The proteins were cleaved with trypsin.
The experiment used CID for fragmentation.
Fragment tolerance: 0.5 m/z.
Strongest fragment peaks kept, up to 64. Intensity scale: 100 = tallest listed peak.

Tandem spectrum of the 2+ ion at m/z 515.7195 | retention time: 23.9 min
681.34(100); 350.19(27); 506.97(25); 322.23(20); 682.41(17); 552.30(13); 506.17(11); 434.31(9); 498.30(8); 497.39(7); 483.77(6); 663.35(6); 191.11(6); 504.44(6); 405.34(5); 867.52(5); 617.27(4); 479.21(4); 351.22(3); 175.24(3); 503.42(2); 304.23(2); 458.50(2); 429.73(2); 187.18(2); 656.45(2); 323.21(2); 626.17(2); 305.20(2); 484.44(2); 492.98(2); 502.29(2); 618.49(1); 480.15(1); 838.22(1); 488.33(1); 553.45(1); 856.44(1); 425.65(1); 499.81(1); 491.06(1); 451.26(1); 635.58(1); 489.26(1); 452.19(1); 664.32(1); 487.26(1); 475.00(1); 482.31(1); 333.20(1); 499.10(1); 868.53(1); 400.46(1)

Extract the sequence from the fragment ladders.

For precursor m/z 515.7195 and charge 2+: neutral mass 1029.424 Da.

In the y series, reading runs from the C-terminus and begins at water plus a proton (19.018):
y1 175.24: +156.22 = R
y2 304.23: +128.99 = E
y3 405.34: +101.11 = T
y4 552.30: +146.96 = a gap consistent with F, or M(+15.99)
y5 681.34: +129.04 = E
y6 867.52: +186.18 = W
End of the y ladder to MH+: 162.91 = Y

The b ladder begins at 1.007 (a proton) and is read from the N-terminus:
b2 350.19: +349.18 = possibly W + Y (order not shown)
b3 479.21: +129.02 = E

What the steps support is YWE(146.96 Da)TER; they leave the rest open.

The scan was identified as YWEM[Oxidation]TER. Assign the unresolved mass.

M[Oxidation] weighs 147.035, for the gap of 146.96.
The whole peptide comes to 1029.423 Da, against 1029.424 measured.

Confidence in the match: 0.99
Peak annotations: 175.24: y1+; 304.23: y2+; 322.23: a2+; 350.19: b2+; 351.22: b2+ isotope; 405.34: y3+; 434.31: y6++; 479.21: b3+; 480.15: b3+ isotope; 506.97: precursor-H2O++; 552.30: y4+; 553.45: y4+ isotope; 663.35: y5-H2O+; 681.34: y5+; 682.41: y5+ isotope; 867.52: y6+; 868.53: y6+ isotope